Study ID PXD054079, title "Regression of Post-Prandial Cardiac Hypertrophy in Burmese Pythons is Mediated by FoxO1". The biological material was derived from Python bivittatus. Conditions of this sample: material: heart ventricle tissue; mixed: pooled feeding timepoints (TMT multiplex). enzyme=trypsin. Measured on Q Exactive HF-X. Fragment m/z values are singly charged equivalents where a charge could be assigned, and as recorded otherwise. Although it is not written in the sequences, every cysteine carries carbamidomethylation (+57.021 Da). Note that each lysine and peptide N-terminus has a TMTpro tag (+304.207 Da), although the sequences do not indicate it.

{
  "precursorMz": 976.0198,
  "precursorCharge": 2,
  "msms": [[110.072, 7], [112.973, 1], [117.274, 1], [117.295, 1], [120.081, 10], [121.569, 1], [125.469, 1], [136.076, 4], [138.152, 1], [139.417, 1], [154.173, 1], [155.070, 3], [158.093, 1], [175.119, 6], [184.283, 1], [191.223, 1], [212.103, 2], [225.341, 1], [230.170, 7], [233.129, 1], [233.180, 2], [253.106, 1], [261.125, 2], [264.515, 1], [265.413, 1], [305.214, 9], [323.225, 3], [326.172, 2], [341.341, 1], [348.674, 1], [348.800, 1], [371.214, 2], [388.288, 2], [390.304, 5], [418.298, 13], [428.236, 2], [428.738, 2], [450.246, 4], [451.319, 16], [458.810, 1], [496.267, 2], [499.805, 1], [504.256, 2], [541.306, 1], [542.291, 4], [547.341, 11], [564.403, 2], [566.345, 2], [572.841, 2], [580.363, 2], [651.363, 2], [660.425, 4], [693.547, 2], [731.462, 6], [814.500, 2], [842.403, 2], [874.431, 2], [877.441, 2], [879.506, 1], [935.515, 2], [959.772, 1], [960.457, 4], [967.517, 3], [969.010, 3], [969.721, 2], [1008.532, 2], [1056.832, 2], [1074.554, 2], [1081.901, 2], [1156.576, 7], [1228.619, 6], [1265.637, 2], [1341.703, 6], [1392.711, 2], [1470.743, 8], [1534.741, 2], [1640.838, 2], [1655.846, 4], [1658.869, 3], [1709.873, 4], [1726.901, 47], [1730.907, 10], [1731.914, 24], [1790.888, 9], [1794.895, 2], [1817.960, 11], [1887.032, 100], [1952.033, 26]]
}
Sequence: LELAM[+15.9949]LSFFEQFR (prob. 0.90)
Precursor mass error: +0.2 ppm
Explained intensity: 17%
Backbone bonds with an ion: 7 of 12
Precursor neutral mass: 1950.025 Da
Order not fixed by the main ion series: M5-L6, S7-E10, Q11-F12
Peaks accounted for:
120.08	imm(F)
158.09	y1-NH3
175.12	y1
305.21	tag ion
390.30	a1
418.30	b1
450.25	y3
547.34	b2
660.43	b3
731.46	b4
814.50	b5-CH4SO
960.46	y7
1156.58	y9-CH4SO